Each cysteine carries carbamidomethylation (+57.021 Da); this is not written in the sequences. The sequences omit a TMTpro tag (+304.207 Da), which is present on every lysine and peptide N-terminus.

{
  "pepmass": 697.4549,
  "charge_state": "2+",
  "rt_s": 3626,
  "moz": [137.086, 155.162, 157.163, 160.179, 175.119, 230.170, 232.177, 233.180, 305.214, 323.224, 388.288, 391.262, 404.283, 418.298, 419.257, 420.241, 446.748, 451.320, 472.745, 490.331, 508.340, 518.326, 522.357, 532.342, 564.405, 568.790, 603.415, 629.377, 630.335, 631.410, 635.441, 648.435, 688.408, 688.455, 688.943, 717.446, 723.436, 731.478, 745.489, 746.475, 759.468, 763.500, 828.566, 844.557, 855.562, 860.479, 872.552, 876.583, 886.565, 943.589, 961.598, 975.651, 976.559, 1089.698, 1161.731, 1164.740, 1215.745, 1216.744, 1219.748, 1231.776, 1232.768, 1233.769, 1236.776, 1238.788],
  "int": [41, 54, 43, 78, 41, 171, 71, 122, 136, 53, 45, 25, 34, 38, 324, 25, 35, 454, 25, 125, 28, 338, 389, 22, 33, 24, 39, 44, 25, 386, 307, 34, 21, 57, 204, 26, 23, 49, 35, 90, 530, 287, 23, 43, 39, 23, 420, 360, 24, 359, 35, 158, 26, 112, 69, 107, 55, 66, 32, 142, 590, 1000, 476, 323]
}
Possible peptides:
#1 NVLQLAK - possible
#2 NVLQIAK - possible
Annotation (first sequence): 305.214 (tag ion); 391.262 (a1); 419.257 (b1); 451.320 (y1); 490.331 (a2); 518.326 (b2); 522.357 (y2); 603.415 (a3); 631.410 (b3); 635.441 (y3); 688.455 (p-18^2); 688.943 (p-17^2); 731.478 (a4); 745.489 (y4-18); 746.475 (y4-17); 759.468 (b4); 763.500 (y4); 844.557 (a5); 872.552 (b5); 876.583 (y5); 943.589 (b6); 975.651 (y6)

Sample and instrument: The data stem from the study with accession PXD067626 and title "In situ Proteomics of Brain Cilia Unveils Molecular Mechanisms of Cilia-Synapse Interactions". Sample organism: Mus musculus. Recorded for this sample: extract: streptavidin-enriched biotinylated proteins; fraction: fraction 10. Digestion enzyme: trypsin. The method of fragmentation was HCD.